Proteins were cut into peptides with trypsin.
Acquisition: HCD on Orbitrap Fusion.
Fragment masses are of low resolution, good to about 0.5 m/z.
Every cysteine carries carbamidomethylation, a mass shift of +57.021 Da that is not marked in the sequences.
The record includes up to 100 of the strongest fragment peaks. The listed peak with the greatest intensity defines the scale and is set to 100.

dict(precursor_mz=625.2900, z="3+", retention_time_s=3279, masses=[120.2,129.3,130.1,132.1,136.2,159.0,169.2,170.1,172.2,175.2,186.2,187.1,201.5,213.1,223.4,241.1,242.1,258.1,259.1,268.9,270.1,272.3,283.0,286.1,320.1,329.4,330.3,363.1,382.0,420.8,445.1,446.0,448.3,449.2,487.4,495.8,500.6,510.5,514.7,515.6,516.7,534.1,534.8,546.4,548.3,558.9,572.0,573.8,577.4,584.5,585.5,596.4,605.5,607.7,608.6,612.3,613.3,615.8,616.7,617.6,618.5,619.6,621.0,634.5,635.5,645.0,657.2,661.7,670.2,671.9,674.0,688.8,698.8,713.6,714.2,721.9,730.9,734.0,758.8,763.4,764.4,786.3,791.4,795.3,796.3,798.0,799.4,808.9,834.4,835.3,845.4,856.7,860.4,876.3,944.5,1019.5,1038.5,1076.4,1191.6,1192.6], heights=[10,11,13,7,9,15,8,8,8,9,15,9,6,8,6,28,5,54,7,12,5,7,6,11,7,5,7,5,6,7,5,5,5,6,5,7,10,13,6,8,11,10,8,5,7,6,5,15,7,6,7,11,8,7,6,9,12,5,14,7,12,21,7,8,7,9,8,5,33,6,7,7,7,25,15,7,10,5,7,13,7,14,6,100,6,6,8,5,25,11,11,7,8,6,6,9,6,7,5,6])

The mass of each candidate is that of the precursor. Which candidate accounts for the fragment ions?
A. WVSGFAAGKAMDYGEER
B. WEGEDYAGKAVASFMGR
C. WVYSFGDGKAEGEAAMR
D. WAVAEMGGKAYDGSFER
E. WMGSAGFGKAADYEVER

Candidate C.

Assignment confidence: near certain, 99%
Identified fragments:
* 120.2 = imm. F
* 136.2 = imm. Y
* 159.0 = imm. W
* 175.2 = y1
* 258.1 = a2
* 286.1 = b2
* 448.3 = y4
* 449.2 = b3
* 510.5 = y10++
* 577.4 = y5
* 596.4 = y12++
* 619.6 = p-H2O+++
* 621.0 = b11++
* 634.5 = y6
* 670.2 = y13++
* 713.6 = y14++
* 714.2 = b13++
* 763.4 = y7
* 764.4 = y7 M+1
* 795.3 = y15++
* 834.4 = y8
* 835.3 = y8 M+1
* 1019.5 = y10
* 1191.6 = y12